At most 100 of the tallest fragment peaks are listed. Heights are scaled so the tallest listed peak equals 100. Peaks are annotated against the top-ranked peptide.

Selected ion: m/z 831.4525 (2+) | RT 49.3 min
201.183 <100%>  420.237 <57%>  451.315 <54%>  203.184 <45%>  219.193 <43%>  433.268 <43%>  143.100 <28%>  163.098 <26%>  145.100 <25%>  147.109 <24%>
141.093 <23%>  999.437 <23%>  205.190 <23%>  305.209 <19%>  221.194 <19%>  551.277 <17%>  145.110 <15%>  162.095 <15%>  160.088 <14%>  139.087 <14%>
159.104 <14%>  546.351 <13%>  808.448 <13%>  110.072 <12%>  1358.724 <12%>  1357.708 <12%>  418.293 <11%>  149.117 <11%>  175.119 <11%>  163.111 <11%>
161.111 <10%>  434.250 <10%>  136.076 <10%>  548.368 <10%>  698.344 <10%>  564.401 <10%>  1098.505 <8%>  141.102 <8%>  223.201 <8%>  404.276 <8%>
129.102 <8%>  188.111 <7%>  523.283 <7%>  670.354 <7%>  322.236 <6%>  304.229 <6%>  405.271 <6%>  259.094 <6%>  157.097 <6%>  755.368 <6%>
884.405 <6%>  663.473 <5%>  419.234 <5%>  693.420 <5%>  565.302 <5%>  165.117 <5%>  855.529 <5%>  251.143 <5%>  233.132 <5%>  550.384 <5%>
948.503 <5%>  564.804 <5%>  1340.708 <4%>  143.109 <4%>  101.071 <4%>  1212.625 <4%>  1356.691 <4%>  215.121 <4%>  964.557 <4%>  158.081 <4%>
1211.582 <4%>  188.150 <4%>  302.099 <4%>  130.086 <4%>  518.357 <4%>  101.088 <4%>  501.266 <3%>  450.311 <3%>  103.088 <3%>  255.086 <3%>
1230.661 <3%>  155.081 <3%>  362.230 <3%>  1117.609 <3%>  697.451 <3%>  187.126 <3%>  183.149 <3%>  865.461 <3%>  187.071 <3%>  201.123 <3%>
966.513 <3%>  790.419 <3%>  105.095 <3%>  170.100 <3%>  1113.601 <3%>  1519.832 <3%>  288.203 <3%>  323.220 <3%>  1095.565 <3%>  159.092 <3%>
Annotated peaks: {"y1": 451.315, "y2": 564.401, "y3": 663.473, "y6": 964.557, "b1": 420.237, "b2": 551.277, "b3": 698.344, "b4": 755.368, "b5": 884.405, "b6": 999.437, "b7": 1098.505, "b8": 1211.582, "a2": 523.283, "a3": 670.354, "cleaved tag": 305.209}
Top hit: [iTRAQ8plex]-DMFGEDVLK[iTRAQ8plex] [99%]
Calculated mass: 1660.8956 Da
Error: -3.1 ppm
Matched intensity: 22%
Bond coverage: 8 of 8
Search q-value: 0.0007
Protein: GTPase IMAP family member 1 (GIMAP1, Q8WWP7)
Position in protein: 137-145
Species: Homo sapiens

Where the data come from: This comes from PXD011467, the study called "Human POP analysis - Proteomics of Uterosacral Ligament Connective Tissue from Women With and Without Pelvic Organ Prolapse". The sample derives from Homo sapiens. Sample conditions: material: uterosacral ligament connective tissue. Proteolytic enzyme: trypsin. Instrument = Q Exactive.